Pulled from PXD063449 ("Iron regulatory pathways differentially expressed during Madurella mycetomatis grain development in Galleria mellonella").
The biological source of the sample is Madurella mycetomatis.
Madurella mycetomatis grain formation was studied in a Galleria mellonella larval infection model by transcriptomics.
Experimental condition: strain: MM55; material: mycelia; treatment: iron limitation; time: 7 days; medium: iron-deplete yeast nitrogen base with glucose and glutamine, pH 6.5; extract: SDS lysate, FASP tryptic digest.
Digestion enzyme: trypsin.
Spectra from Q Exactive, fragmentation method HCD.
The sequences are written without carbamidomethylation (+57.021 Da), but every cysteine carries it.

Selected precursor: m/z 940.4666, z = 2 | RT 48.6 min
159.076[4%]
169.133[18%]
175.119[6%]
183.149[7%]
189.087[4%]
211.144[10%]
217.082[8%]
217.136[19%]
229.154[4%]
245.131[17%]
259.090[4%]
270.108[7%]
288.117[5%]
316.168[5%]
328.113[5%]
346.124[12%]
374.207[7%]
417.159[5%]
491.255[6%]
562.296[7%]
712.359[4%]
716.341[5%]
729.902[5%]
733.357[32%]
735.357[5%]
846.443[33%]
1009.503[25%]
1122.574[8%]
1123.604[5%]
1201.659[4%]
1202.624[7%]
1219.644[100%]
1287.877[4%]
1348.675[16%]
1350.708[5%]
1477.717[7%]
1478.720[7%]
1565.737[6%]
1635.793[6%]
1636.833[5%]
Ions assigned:
int AS 159.076
y1 175.119
int PL-CO 183.149
int SE-CO 189.087
int PL 211.144
int SE 217.082
a2 217.136
b2 245.131
int EE 259.090
int ASE-H2O 270.108
int ASE 288.117
b3 316.168
int SEE-H2O 328.113
int SEE 346.124
int PLY 374.207
int ASEE 417.159
y5 491.255
y6 562.296
y8 733.357
y9 846.443
y10 1009.503
y11 1122.574
y12-NH3 1202.624
y12 1219.644
y13 1348.675
y14 1477.717
y14 isotope 1478.720
y16 1635.793
Interpretation: LMASEEPLYLGNAGTASR
Estimated probability: 0.99
Modifications: none
Elemental formula: C80H130N22O28S
Intensity explained: 85%
Bonds covered: 12 of 17
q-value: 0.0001
Taxon: Madurella mycetomatis
Order taken from the database: L1-M2, G11-N12, G14-S17